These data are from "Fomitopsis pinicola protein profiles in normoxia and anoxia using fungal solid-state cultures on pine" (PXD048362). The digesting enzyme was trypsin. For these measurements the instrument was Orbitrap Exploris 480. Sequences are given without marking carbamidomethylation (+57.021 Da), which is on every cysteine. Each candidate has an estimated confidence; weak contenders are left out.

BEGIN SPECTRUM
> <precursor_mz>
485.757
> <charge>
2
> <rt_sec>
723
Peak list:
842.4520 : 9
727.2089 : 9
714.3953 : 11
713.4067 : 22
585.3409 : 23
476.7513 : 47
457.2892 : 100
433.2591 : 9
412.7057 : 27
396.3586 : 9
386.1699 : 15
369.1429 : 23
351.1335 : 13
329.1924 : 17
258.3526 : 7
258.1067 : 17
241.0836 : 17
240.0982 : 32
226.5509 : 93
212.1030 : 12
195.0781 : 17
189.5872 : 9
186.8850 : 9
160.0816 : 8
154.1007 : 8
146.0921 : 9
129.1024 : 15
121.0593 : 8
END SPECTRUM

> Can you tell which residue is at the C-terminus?
It is lysine (K).

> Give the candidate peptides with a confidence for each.
QEQQPGRK, 0.98

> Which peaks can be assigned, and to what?
457.2892: y4, 476.7513: precursor-H2O++, 240.0982: b2-H2O, 412.7057: b7++, 585.3409: y5, 369.1429: b3-NH3, 713.4067: y6, 241.0836: b2-NH3, 258.1067: b2, 129.1024: y1-H2O, 386.1699: b3, 842.4520: y7

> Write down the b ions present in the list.
b2, b3 and b7.

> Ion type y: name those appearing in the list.
y4, y5, y6 and y7.

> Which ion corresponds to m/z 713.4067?
Ion: y6. m/z: 713.4067. Corresponds to the last 6 residues (QQPGRK), charge 1+.